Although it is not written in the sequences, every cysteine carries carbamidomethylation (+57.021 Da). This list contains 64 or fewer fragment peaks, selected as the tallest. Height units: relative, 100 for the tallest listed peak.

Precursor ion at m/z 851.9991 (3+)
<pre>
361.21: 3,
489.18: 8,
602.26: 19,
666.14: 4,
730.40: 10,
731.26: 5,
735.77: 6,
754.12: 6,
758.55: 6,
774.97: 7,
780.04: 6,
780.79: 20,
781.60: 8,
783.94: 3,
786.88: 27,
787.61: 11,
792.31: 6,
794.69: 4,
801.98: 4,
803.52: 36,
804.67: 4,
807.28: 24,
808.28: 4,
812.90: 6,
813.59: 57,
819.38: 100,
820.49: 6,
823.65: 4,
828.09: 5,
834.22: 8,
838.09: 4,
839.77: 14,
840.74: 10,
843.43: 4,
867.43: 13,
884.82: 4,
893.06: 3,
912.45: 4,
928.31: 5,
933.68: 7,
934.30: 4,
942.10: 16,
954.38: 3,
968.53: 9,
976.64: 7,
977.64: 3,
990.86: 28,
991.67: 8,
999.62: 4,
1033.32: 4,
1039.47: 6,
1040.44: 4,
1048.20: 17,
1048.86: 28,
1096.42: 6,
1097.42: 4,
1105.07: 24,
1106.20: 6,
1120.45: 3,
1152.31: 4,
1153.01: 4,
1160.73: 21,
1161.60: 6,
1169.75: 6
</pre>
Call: SEELDNS(ph)S(ph)SDDEDKLQIQEGR 65%; SEELDNSS(ph)S(ph)DDEDKLQIQEGR 15%; SEELDNS(ph)SS(ph)DDEDKLQIQEGR 15%
Organism: Mus musculus
Interpreted peaks (top candidate): 361.21 = y3; 489.18 = y4; 602.26 = y5; 730.40 = y6; 843.43 = y7; 990.86 = y16²⁺; 1105.07 = y18²⁺; 792.31 = b13²⁺; 1033.32 = b17²⁺; 884.82 = y15-H3PO4²⁺; 942.10 = y16-H3PO4²⁺; 1120.45 = y19-H3PO4²⁺; 807.28 = b14-H3PO4²⁺; 1048.20 = y17²⁺ or b18-H3PO4²⁺; 819.38 = prec-H3PO4³⁺; 731.26 = y6 isotope

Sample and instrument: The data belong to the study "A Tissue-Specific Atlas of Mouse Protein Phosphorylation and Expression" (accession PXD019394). The sample is from Mus musculus. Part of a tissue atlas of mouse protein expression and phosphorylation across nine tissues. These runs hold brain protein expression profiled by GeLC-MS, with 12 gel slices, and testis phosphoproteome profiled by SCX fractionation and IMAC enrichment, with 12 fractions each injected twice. Digest: trypsin. Run on LTQ Orbitrap, fragmented with CID. Fragment masses are of low resolution, good to about 0.5 m/z.